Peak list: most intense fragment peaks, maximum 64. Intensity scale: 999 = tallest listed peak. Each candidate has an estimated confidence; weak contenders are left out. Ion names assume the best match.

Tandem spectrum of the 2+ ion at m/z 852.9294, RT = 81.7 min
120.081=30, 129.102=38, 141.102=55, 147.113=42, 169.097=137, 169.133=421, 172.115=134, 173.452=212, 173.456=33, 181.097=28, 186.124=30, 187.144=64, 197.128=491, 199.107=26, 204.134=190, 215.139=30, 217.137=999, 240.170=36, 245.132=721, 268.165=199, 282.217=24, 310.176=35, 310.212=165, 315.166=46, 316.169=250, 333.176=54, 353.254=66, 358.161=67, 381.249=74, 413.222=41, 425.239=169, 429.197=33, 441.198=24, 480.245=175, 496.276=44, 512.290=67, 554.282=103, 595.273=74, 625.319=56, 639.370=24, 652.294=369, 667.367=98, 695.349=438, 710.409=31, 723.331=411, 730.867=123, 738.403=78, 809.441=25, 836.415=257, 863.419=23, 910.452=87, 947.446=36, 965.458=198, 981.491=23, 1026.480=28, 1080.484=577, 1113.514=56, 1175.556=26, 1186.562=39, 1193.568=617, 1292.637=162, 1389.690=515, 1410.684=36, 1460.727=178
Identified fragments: 217.137: a2; 245.132: b2; 1193.568: y11; 1080.484: y10; 1389.690: y13; 197.128: internal PV; 695.349: y13²⁺; 169.133: internal PV-CO; 723.331: y7; 652.294: y6; 836.415: y8; 316.169: b3; 268.165: internal APV; 965.458: y9; 204.134: y2; 1460.727: y14; 480.245: y4; 425.239: internal PVID; 310.212: internal PVI; 1292.637: y12; 169.097: internal AP; 730.867: y14²⁺; 554.282: internal PVIDE; 667.367: internal PVIDEL; 381.249: internal IAPV; 595.273: y5; 512.290: b5; 358.161: internal IDE; 141.102: internal AP-CO; 333.176: y3; 315.166: y3-H2O; 147.113: y1; 413.222: b4; 129.102: y1-H2O; 947.446: y9-H2O; 429.197: internal DELA; 120.081: imm F; 186.124: y2-H2O; 1175.556: y11-H2O
Interpretation: MIAPVIDELAGDFEGK
Match confidence: confident, 99%
Molecular formula: C76H121N17O25S
Monoisotopic mass: 1703.8440 Da
Share of listed intensity explained: 87%
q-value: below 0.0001
From protein: Thioredoxin (trx, A0AA86AJ72)
Protein positions: 35-50
Precursor neutral mass: 1703.844 Da

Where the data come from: Species in the dataset: Sulfurospirillum multivorans and Sulfurospirillum cavolei NBRC 109482. Conditions of this sample: material: cells; extract: crude extract, short SDS gel cleanup. Digestion was done with trypsin. Fragmentation by HCD; spectra measured on Orbitrap Fusion.